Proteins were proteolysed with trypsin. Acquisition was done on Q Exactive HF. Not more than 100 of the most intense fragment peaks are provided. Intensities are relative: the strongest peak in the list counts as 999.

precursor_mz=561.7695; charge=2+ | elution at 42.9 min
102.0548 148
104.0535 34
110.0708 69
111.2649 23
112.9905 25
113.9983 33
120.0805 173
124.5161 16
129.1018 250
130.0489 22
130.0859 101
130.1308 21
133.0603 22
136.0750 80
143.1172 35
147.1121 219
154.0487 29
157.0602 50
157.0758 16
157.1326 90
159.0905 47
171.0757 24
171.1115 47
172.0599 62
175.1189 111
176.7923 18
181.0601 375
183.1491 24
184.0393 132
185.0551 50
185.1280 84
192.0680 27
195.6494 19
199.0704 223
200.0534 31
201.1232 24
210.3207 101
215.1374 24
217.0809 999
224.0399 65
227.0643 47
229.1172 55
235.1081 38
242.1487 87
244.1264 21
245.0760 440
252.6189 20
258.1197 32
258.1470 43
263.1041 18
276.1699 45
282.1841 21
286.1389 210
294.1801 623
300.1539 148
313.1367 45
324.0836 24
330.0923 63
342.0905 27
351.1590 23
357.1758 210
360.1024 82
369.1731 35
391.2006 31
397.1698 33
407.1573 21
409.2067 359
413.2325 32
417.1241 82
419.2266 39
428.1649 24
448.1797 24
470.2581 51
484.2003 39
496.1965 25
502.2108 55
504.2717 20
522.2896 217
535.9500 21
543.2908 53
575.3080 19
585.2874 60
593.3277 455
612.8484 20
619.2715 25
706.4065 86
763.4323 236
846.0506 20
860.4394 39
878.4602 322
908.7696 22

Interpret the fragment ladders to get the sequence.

Taking the precursor at m/z 561.7695 with its charge of 2+, we get a neutral mass of 1121.524 Da.

The y series is read from the C-terminus and starts from water plus a proton (19.018):
y1 147.1121: +128.0943 = K
y2 294.1801: +147.0680 = F
y3 409.2067: +115.0266 = D
y4 522.2896: +113.0829 = L/I
y5 593.3277: +71.0381 = A
y6 706.4065: +113.0788 = L/I
y7 763.4323: +57.0258 = G
y8 878.4602: +115.0279 = D
From the last y ion up to MH+: 244.07 = possibly D + E, or M(+15.99) + P (order not shown)

With a proton (1.007) as the starting point, the b ladder from the N-terminus reads:
b2 245.0760: +244.0687 = possibly D + E, or M(+15.99) + P (order not shown)
b3 360.1024: +115.0264 = D
b4 417.1241: +57.0217 = G

Sequence with mass gaps: [244.0687]DGLALDFK. Read L as L or I.

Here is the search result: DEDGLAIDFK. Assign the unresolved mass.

- DE: calculated 244.070, observed 244.0687
The peptide's calculated mass is 1121.524 Da.

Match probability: 0.99
Peak identities: [(102.0548, "immonium E"), (120.0805, "immonium F"), (129.1018, "y1-H2O"), (130.0859, "y1-NH3"), (143.1172, "int(GL-CO)"), (147.1121, "y1"), (157.1326, "int(LA-CO)"), (171.1115, "int(GL)"), (185.1280, "int(LA)"), (201.1232, "int(ID-CO)"), (217.0809, "a2"), (227.0643, "b2-H2O"), (229.1172, "int(ID)"), (235.1081, "int(DF-CO)"), (242.1487, "int(GLA)"), (245.0760, "b2"), (263.1041, "int(DF)"), (276.1699, "y2-H2O"), (286.1389, "int(DGL)"), (294.1801, "y2"), (300.1539, "int(AID)"), (342.0905, "b3-H2O"), (357.1758, "int(DGLA)"), (360.1024, "b3"), (391.2006, "y3-H2O"), (409.2067, "y3"), (417.1241, "b4"), (522.2896, "y4"), (593.3277, "y5"), (706.4065, "y6"), (763.4323, "y7"), (878.4602, "y8")]